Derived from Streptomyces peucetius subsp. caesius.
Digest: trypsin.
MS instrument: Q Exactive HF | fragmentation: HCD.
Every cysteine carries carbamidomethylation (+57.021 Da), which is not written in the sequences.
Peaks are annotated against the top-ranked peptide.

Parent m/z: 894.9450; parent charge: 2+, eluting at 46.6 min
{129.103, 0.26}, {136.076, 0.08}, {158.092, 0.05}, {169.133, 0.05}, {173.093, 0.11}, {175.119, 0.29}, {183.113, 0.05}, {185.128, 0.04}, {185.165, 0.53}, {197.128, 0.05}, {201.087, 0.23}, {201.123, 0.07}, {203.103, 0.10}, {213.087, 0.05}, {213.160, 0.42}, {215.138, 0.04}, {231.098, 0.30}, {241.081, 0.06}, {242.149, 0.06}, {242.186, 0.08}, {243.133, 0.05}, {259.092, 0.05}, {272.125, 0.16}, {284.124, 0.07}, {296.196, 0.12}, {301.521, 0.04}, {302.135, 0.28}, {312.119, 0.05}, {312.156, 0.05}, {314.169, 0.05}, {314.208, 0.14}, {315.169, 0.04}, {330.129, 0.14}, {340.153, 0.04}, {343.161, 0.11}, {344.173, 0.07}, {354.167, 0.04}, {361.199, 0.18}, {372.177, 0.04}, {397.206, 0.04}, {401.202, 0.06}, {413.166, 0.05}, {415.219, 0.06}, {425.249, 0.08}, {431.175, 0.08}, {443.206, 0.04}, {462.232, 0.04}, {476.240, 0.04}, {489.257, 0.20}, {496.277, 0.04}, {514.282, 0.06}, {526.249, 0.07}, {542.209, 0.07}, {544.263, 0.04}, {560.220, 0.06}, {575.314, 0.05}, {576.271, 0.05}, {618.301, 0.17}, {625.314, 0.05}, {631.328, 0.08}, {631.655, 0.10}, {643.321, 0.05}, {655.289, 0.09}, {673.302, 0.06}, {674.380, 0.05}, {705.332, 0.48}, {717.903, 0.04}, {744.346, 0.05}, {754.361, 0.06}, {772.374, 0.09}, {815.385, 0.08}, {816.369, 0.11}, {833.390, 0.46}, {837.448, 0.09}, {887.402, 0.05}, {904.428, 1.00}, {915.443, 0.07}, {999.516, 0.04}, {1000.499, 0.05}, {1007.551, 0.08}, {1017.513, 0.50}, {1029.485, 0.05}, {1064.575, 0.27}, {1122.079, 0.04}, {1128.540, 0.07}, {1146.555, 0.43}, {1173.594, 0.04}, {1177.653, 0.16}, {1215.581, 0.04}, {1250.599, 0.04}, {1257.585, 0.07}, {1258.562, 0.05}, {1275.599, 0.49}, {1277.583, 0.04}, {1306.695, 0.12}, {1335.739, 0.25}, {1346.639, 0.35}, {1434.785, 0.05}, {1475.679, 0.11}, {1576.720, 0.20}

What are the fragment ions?
158.092 y1-NH3; 173.093 internal-EA-CO; 175.119 y1; 183.113 internal-VT-H2O; 185.128 internal-LA; 185.165 a2; 201.087 internal-EA; 201.123 internal-VT; 203.103 internal-TE-CO; 213.087 internal-TE-H2O; 213.160 b2; 215.138 internal-EL-CO; 231.098 internal-TE; 241.081 internal-EE-H2O; 243.133 internal-EL; 259.092 internal-EE; 284.124 internal-TEA-H2O; 296.196 b3-H2O; 302.135 internal-TEA; 312.119 internal-EAE-H2O; 314.169 internal-ELA; 314.208 b3; 330.129 internal-EAE; 344.173 y2-NH3; 354.167 internal-EEL-H2O; 361.199 y2; 372.177 internal-EEL; 401.202 internal-VTEA; 431.175 internal-TEAE; 489.257 y3; 496.277 b5-H2O; 618.301 y4; 625.314 b6-H2O; 705.332 y5; 754.361 b7-H2O; 772.374 b7; 815.385 y6-H2O; 816.369 y6-NH3; 833.390 y6; 887.402 y7-NH3; 904.428 y7; 1017.513 y8; 1128.540 y9-H2O; 1146.555 y9; 1257.585 y10-H2O; 1258.562 y10-NH3; 1275.599 y10; 1346.639 y11; 1475.679 y12; 1576.720 y13

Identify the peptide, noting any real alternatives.
LVTEAEELAQSEQWR
Chance of being right: 99%

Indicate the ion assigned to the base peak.
At m/z 904.428 the ion is y7, which denotes the last 7 residues (AQSEQWR), charge 1+.